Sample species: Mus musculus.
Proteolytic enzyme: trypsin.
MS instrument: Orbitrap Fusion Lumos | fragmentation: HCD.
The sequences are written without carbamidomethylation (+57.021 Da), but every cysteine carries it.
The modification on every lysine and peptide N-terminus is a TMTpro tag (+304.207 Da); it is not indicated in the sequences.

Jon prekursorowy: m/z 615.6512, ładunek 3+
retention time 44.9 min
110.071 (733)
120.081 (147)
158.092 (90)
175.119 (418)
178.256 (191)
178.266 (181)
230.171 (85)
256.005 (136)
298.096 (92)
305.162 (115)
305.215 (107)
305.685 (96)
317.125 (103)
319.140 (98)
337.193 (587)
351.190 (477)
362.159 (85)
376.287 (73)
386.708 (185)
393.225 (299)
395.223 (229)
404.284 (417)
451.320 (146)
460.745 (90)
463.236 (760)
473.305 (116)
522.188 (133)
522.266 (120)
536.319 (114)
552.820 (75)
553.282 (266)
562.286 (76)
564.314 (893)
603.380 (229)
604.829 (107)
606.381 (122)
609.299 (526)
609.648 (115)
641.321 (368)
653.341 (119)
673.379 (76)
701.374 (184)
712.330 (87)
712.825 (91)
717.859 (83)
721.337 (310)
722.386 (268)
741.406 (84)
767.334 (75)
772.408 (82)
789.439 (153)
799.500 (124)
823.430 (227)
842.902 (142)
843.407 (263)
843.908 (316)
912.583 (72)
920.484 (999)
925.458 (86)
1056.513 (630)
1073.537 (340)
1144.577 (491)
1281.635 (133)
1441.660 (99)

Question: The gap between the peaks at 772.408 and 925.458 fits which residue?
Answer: Taking the difference yields 153.050, in agreement with histidine (H) with oxidation, residue mass 153.054.

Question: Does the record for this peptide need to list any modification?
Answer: Yes. Modification list: oxidation on H5.

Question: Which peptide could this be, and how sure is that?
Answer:
1) VCHAH(+15.99)PTLSEAFR (fairly high)

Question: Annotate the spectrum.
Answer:
* 110.071 = Imm-H
* 120.081 = Imm-F
* 158.092 = y1-NH3
* 175.119 = y1
* 298.096 = internal-CH
* 305.162 = y2-NH3
* 305.215 = tag ion
* 351.190 = b3++
* 362.159 = internal-HAH(+15.99)
* 376.287 = a1
* 386.708 = b4++
* 393.225 = y3
* 404.284 = b1
* 460.745 = y8++
* 463.236 = b5++
* 522.188 = internal-CHAH(+15.99)
* 522.266 = y4
* 536.319 = a2
* 553.282 = b7-H2O++
* 562.286 = b7++
* 564.314 = b2
* 609.299 = y5
* 609.648 = prec-H2O+++
* 641.321 = y11++
* 653.341 = b9-H2O++
* 673.379 = a3
* 701.374 = b3
* 712.330 = y12-H2O++
* 712.825 = y12-NH3++
* 717.859 = b10-H2O++
* 721.337 = y12++
* 722.386 = y6
* 772.408 = b4
* 823.430 = y7
* 920.484 = y8
* 925.458 = b5
* 1056.513 = y9-NH3
* 1073.537 = y9
* 1144.577 = y10
* 1281.635 = y11
* 1441.660 = y12